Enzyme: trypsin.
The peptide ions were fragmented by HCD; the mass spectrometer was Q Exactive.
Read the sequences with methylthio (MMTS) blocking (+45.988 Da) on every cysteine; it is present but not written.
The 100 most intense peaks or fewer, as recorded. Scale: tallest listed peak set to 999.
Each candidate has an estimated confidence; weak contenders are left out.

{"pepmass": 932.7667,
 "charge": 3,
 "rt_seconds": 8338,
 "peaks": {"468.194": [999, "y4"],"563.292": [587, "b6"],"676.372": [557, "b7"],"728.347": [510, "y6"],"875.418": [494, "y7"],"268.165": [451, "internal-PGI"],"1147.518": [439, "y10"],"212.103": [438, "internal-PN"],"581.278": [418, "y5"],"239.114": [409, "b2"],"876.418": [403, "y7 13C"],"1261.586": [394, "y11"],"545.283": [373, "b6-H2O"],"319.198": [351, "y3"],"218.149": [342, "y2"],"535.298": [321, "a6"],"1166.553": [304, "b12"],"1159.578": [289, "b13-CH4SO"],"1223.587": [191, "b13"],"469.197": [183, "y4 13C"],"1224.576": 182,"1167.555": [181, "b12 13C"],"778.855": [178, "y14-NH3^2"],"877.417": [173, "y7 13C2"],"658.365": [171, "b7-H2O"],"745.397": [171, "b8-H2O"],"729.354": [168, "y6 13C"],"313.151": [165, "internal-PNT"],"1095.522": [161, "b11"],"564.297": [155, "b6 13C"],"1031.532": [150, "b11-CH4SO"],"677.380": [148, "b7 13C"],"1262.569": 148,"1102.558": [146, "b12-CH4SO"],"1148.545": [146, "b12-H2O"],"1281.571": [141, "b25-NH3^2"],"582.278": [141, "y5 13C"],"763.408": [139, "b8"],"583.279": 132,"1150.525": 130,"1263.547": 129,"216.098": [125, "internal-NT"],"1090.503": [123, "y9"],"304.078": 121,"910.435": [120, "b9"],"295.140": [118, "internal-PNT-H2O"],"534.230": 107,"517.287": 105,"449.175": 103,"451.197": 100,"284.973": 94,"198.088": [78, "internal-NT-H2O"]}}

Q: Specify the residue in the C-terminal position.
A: Lysine, written K.

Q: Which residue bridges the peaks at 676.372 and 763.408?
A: gap=87.036; residue=serine (S); residue mass=87.032

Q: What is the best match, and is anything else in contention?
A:
#1 HTGPGILSM[Oxidation]ANAGPNTNGSQFFICTAK: near certain